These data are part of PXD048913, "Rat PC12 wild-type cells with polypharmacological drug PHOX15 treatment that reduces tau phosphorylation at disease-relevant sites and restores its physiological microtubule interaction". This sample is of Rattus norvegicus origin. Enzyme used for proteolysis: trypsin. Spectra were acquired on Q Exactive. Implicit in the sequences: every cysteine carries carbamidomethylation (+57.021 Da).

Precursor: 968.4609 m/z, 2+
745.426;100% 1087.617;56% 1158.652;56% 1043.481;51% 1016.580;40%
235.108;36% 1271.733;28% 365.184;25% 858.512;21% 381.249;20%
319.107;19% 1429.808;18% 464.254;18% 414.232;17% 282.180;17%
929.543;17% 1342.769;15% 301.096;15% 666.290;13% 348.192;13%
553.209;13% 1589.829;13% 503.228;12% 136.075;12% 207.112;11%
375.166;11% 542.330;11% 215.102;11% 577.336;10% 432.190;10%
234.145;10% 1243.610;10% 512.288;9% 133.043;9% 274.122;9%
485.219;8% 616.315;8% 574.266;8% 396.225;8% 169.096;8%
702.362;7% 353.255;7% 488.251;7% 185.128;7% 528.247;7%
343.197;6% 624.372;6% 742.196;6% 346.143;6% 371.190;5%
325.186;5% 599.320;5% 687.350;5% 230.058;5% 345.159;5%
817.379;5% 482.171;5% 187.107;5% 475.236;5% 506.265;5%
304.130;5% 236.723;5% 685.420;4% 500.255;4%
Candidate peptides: {"DVMSLFTVPEDCPIGQK": "90%"}
Monoisotopic mass: 1934.9118 Da | Precursor mass error: -2.3 ppm | Explained intensity: 13% | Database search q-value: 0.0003 | From protein: AMP deaminase (Ampd3, A6I819) | Observed mass: 1934.907 Da
Peak identities: y5 (542.330) | y6 (702.362) | y7 (817.379) | y9 (1043.481) | y11 (1243.610) | b2 (215.102) | b3 (346.143) | b5-18 (528.247) | a2 (187.107) | imm C(cam) (133.043)
Apparently also in the isolation window: YAICSALAASALPALVMSK, charge 2, m/z 969.01; its peaks: y2 (234.145) | b2 (235.108) | b3 (348.192) | y3 (365.184) | y4 (464.254) | y5 (577.336) | b6 (666.290) | y7 (745.426) | y8 (858.512) | y9 (929.543) | y10 (1016.580) | y11 (1087.617) | y12 (1158.652) | y13 (1271.733) | y14 (1342.769) | y15 (1429.808) | y16 (1589.829)